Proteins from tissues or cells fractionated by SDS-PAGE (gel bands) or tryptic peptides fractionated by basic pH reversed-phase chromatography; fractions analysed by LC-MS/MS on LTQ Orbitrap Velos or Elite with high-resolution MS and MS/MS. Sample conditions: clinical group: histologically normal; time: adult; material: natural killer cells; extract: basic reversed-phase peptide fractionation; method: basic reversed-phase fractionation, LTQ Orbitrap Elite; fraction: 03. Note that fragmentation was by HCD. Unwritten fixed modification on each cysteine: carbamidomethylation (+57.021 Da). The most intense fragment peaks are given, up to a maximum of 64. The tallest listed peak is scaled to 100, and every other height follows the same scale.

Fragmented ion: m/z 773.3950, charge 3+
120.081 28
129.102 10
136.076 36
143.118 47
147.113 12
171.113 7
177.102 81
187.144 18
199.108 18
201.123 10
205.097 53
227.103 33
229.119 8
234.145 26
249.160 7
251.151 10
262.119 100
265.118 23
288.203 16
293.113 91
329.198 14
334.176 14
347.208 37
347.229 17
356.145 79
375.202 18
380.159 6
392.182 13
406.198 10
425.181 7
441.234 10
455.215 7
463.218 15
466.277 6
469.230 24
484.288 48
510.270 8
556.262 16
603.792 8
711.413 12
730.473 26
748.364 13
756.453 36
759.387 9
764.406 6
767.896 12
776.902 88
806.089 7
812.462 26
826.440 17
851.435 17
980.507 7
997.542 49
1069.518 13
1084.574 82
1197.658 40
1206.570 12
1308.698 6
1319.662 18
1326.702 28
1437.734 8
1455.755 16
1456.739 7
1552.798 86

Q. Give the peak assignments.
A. 147.113 y1+ +K | 234.145 y2+ +S | 347.229 y3+ +L | 484.288 y4+ +H | 711.413 y6+ +NI | 812.462 y7+ +T | 997.542 y9+ +GQ | 1084.574 y10+ +S | 1197.658 y11+ +L | 1326.702 y12+ +E | 1455.755 y13+ +E | 1552.798 y14+ +P | 776.902 y14++ | 826.440 y15++ +V | 205.097 b2+ +GF | 262.119 b3+ +G | 375.202 b4+ +I | 129.102 y1-H2O+ | 466.277 y4-H2O+ | 347.208 y6-H2O++ | 980.507 y9-NH3+ | 1308.698 y12-H2O+ | 1437.734 y13-H2O+ | 767.896 y14-H2O++ | 748.364 b7-H2O+ | 177.102 a2+ | 143.118 int. GI-CO | 171.113 int. GI | 199.108 int. PE-CO | 201.123 int. LS | 227.103 int. PE | 229.119 int. EV | 251.151 int. IH | 265.118 int. YE-CO | 293.113 int. YE | 334.176 int. GIY | 356.145 int. PEE | 392.182 int. YEV | 406.198 int. IYE | 455.215 int. EVPE | 463.218 int. GIYE | 469.230 int. PEEL | 556.262 int. PEELS | 120.081 F immonium | 136.076 Y immonium

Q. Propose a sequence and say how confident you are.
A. GFGIYEVPEELSGQTNIHLSK [almost certain]

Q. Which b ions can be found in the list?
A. b2, b3 and b4.

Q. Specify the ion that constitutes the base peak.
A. Ion b3+ is the peak at m/z 262.119: the first 3 residues (GFG), charge 1+.

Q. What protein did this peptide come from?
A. Calpain-2 catalytic subunit (CAPN2, P17655), residues 430 to 450.